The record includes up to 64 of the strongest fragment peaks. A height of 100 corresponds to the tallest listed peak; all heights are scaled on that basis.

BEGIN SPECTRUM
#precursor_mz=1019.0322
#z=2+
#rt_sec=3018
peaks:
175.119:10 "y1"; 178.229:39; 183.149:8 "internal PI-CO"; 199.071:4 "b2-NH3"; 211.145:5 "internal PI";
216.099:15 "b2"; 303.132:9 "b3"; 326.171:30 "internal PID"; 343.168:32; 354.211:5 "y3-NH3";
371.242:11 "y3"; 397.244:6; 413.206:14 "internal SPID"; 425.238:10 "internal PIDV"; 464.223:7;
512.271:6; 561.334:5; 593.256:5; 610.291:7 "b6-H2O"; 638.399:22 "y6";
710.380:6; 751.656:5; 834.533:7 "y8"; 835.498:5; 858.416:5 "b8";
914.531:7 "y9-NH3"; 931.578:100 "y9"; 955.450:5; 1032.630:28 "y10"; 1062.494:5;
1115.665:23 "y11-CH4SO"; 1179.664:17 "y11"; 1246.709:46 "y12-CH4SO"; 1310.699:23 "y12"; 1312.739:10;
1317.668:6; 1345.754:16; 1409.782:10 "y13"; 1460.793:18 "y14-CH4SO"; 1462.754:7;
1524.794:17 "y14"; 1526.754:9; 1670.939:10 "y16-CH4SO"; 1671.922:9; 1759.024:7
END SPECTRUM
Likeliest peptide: SQSPIDVMM[Oxidation]TPPVGPLPVR (99%)
Mods: oxidation on M9 | Monoisotopic mass: 2036.0435 Da | Explained intensity: 71% | Source protein: Carbonic anhydrase (A0A075WUA8) | Precursor neutral mass: 2036.050 Da

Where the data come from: Sample organism: Pyropia haitanensis. Protein digestion was performed with trypsin. Instrument = Orbitrap Fusion Lumos; fragmentation = HCD.